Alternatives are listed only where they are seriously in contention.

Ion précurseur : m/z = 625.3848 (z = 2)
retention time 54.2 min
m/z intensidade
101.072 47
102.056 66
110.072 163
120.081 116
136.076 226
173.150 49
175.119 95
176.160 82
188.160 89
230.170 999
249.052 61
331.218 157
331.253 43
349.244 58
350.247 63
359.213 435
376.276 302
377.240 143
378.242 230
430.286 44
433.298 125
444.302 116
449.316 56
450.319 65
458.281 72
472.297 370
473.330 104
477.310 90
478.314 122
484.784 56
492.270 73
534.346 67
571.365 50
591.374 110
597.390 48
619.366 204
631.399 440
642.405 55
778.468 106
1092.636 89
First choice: [+229.1629]-ELFPTGK[+229.1629] (prob. 99%)
Modified residues: a TMT 6/10/11-plex tag on the N-terminus and a TMT 6/10/11-plex tag on K7
Molecular formula: C53[13C]8H98N10[15N]2O15
Calculated monoisotopic mass: 1248.7484 Da
Matched intensity: 61%
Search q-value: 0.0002
Peak labels: y1 376.28 | y2 433.30 | y3 534.35 | y4 631.40 | y5 778.47 | b1 359.21 | b2 472.30 | b3 619.37 | a1 331.22 | a2 444.30 | a3 591.37 | imm(E) 102.06 | imm(F) 120.08 | whole tag 230.17

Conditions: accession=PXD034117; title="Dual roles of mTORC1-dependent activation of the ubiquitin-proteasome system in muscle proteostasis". Sample origin: Mus musculus. Sample conditions: material: skeletal muscle. Proteins were subjected to digestion with trypsin. Mass spectrometer used: Q Exactive HF.